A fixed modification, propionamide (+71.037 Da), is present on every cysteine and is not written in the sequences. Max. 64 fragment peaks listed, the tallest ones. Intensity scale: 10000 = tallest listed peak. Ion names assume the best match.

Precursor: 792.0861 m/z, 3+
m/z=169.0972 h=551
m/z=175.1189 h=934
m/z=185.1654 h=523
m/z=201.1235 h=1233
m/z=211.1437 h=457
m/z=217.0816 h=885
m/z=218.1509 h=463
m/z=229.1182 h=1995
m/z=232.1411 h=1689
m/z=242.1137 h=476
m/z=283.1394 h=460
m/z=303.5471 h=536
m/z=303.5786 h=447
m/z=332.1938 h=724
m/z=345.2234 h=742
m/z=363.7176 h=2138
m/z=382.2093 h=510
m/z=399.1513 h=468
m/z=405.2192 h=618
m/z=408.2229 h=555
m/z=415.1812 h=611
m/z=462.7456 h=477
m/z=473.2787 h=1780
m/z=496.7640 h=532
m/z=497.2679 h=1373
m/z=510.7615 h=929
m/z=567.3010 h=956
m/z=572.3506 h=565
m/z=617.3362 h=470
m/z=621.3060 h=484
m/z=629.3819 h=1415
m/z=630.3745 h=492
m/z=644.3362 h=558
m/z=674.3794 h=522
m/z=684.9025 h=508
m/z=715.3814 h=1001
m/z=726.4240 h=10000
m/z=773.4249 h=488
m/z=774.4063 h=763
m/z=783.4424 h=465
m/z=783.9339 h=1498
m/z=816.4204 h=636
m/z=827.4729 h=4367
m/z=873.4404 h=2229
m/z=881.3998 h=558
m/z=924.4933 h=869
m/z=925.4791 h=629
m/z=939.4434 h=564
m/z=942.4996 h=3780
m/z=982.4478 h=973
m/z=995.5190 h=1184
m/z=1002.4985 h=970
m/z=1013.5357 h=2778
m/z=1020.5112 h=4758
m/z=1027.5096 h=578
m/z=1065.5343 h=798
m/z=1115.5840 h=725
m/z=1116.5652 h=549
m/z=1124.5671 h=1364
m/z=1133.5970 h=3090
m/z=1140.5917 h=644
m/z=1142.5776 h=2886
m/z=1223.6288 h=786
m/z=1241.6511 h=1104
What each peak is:
  175.1189 y1 +R
  232.1411 y2 +G
  345.2234 y3 +I
  473.2787 y4 +Q
  572.3506 y5 +V
  726.4240 y7 +PG
  363.7176 y7++
  827.4729 y8 +T
  942.4996 y9 +D
  1013.5357 y10 +A
  1142.5776 y11 +E
  1241.6511 y12 +V
  169.0972 b2 +AP
  497.2679 b5 +ASK(ac)
  715.3814 b7 +AF
  816.4204 b8 +T
  873.4404 b9 +G
  1020.5112 b10 +F
  510.7615 b10++
  1133.5970 b11 +I
  567.3010 b11++
  924.4933 y9-H2O
  925.4791 y9-NH3
  462.7456 y9-H2O++
  995.5190 y10-H2O
  1124.5671 y11-H2O
  1223.6288 y12-H2O
  1002.4985 b10-H2O
  1115.5840 b11-H2O
  1116.5652 b11-NH3
  201.1235 internal VE-CO
  217.0816 internal DT
  229.1182 internal VE
  382.2093 internal PGVQ
  415.1812 internal VEAD
  644.3362 internal PASK(ac)AF
Interpretation: APASK(ac)AFTGFIVEADTPGVQIGR, 0.60; (ac)-APASKAFTGFIVEADTPGVQIGR, 0.20
Localization is not certain.

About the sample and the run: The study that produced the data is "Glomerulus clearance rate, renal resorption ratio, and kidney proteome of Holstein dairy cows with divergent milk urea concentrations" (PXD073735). The sample derives from Bos taurus. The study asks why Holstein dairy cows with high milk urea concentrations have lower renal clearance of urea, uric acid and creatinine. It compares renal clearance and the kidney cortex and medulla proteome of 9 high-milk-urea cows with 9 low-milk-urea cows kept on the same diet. The sample: strain: German Holstein; material: kidney cortex and medulla; medium: total mixed ration, 15% crude protein. The sample was digested using trypsin. The measurements were made on Q Exactive HF.